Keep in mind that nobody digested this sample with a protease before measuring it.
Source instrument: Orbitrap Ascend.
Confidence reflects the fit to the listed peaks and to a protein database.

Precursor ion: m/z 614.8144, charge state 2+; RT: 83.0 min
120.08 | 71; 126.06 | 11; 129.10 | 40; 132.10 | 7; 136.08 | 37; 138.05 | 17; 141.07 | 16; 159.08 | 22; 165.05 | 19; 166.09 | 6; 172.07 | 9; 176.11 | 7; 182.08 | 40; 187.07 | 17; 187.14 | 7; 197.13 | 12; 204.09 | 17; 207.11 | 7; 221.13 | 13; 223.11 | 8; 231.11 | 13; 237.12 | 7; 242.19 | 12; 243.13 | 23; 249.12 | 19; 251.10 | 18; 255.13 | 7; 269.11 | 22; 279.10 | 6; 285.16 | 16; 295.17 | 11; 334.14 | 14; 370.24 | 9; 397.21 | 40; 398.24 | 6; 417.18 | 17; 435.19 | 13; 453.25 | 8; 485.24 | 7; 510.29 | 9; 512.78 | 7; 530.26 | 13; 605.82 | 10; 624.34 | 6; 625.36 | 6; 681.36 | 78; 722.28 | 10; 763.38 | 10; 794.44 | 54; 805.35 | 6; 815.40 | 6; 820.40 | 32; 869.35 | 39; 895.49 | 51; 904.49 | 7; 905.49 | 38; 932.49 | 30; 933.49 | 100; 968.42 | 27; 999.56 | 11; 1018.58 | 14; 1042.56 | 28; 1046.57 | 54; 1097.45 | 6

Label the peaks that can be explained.
182.08  y1+
269.11  y2+
397.21  y3+
510.29  y4+
624.34  y5+
681.36  y6+
794.44  y7+
895.49  y8+
1042.56  y9+
187.07  b2+
334.14  b3+
435.19  b4+
251.10  y2-H2O+
512.78  y9-H2O++
417.18  b4-H2O+
530.26  b5-H2O+
815.40  b8-NH3+
159.08  a2+
172.07  int(GN)
221.13  int(FT-CO)
231.11  int(FT-H2O)
242.19  int(IK)
249.12  int(FT)
285.16  int(LGN)
398.24  int(LGNI)
120.08  imm. F
136.08  imm. Y

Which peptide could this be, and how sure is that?
GEFTLGNIKSY (99%)

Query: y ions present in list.
y1, y2, y3, y4, y5, y6, y7, y8 and y9.

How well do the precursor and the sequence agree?
That is an error of +0.6 ppm, since the calculated m/z is 614.8141.